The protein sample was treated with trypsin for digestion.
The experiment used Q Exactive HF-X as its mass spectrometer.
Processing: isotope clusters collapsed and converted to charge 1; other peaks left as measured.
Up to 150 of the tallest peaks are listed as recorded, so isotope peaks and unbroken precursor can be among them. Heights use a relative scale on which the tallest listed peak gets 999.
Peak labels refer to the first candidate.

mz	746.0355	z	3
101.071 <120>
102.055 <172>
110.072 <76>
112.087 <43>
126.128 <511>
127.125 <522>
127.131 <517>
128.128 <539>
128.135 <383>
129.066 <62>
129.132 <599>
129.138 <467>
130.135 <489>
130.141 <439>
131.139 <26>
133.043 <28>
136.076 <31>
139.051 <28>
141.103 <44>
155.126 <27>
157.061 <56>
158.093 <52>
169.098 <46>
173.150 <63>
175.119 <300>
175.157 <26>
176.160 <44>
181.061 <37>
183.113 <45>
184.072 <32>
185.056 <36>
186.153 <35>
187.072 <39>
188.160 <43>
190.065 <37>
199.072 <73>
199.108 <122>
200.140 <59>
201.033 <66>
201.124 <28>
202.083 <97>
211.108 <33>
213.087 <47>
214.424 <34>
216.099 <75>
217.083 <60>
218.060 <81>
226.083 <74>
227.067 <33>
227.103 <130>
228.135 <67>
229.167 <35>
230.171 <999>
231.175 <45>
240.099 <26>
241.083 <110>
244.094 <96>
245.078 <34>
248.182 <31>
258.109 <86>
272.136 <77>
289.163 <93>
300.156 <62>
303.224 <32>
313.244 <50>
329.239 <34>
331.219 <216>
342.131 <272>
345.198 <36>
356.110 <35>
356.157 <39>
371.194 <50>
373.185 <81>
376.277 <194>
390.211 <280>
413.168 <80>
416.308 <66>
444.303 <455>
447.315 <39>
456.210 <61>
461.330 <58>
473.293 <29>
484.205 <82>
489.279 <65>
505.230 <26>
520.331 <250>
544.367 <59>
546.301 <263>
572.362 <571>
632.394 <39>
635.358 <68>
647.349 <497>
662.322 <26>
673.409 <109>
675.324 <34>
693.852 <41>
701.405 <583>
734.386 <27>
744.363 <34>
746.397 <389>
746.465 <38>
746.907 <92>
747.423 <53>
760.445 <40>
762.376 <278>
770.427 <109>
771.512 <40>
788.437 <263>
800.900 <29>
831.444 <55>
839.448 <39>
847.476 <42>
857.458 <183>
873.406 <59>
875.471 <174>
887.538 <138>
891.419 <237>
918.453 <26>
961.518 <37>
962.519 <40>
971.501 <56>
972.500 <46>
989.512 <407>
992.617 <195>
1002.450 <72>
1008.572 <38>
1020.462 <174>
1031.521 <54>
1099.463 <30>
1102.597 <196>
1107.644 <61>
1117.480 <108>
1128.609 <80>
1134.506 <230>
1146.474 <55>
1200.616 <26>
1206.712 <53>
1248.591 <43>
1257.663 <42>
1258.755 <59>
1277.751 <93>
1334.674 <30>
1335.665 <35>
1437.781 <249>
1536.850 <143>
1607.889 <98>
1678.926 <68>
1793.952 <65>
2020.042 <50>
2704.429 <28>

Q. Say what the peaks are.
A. 175.119 -> y1 +R, 289.163 -> y2 +N, 390.211 -> y3 +T, 489.279 -> y4 +V, 546.301 -> y5 +G, 647.349 -> y6 +T, 762.376 -> y7 +D, 891.419 -> y8 +E, 1020.462 -> y9 +E, 1134.506 -> y10 +N, 331.219 -> b1 +[+229.1629]-T, 444.303 -> b2 +I, 572.362 -> b3 +Q, 701.405 -> b4 +E, 788.437 -> b5 +S, 875.471 -> b6 +S, 989.512 -> b7 +N, 1102.597 -> b8 +L, 158.093 -> y1-NH3, 272.136 -> y2-NH3, 373.185 -> y3-NH3, 744.363 -> y7-H2O, 873.406 -> y8-H2O, 1002.450 -> y9-H2O, 1117.480 -> y10-NH3, 770.427 -> b5-H2O, 857.458 -> b6-H2O, 971.501 -> b7-H2O, 303.224 -> a1, 416.308 -> a2, 544.367 -> a3, 673.409 -> a4, 760.445 -> a5, 847.476 -> a6, 961.518 -> a7, 183.113 -> int(VT-H2O), 184.072 -> int(SN-H2O), 199.072 -> int(ES-H2O), 200.140 -> int(NL-CO), 201.124 -> int(VT), 202.083 -> int(SN), 216.099 -> int(TN), 217.083 -> int(ES), 226.083 -> int(NE-H2O), 227.067 -> int(ED-H2O), 228.135 -> int(NL), 240.099 -> int(QE-H2O), 244.094 -> int(NE), 245.078 -> int(ED), 258.109 -> int(QE), 371.194 -> int(IQE), 101.071 -> Imm-Q, 102.055 -> Imm-E, 112.087 -> Imm-R-NH3, 230.171 -> tag ion, 126.128 -> tag reporter, 127.125 -> tag reporter, 127.131 -> tag reporter, 128.128 -> tag reporter, 128.135 -> tag reporter, 129.132 -> tag reporter, 129.138 -> tag reporter, 130.135 -> tag reporter, 130.141 -> tag reporter, 131.139 -> tag reporter, 231.175 -> tag ion isotope, 962.519 -> a7 isotope, 972.500 -> b7-H2O isotope

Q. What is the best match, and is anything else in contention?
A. {"[+229.1629]-TIQESSNLNEEDTGVTNR": "99%"}